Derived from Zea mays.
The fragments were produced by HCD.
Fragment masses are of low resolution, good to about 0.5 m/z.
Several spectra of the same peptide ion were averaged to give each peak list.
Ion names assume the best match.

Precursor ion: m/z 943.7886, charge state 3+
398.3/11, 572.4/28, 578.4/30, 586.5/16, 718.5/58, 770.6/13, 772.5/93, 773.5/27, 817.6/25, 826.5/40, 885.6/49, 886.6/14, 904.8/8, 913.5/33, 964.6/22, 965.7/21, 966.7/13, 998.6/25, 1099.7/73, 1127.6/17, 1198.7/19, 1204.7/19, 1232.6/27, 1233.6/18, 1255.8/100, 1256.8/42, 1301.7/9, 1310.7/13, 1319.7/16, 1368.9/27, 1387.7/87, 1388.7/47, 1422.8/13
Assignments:
* 718.5 = y6
* 817.6 = y7 +V
* 964.6 = y8 +F
* 398.3 = b3 +RLQ
* 826.5 = b7
* 1232.6 = b10 +ENY
* 1319.7 = b11 +S
* 1301.7 = b11-H2O
* 1204.7 = a10
* 1233.6 = b10 iso1
Leading candidate: RLQELADENYSTGNNC(cam)FVFPEVVK
Match probability: 0.90
Mods: carbamidomethylation on C16
Elemental formula: C124H189N33O41S
Explained intensity: 23%
Residues the ladder does not order: R1-Q3, E4-D7, E8-Y10, T12-C16, F19-K24